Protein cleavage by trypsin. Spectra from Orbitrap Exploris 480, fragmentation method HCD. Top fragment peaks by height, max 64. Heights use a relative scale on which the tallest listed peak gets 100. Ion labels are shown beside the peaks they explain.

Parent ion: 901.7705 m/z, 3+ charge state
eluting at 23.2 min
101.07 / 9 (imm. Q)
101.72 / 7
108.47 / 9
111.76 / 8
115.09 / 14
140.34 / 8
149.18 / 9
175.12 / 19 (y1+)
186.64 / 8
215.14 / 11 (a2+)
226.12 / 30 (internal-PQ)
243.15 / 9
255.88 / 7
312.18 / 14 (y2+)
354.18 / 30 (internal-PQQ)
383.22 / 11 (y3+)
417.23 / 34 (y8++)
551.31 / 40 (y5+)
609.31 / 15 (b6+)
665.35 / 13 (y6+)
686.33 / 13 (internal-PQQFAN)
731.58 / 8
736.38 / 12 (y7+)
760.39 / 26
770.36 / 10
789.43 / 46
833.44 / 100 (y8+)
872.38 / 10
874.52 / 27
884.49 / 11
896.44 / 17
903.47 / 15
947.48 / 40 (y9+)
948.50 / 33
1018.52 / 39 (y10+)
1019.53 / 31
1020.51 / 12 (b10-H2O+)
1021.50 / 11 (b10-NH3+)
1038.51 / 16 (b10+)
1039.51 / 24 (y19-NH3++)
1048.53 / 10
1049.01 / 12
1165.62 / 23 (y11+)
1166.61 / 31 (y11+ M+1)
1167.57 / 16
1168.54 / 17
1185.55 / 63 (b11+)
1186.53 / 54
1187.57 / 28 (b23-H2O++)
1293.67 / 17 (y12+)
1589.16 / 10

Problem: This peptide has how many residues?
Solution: It contains 25 residues.

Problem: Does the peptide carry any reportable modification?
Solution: Modified: yes (oxidation on M11).

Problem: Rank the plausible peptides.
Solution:
* ELAASHPNAFM(ox)PQQFANPANPAAHR | 98%

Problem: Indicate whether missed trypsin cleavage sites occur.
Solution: None were missed.

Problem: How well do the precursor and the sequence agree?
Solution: A theoretical m/z of 901.7663 puts the error at +4.6 ppm.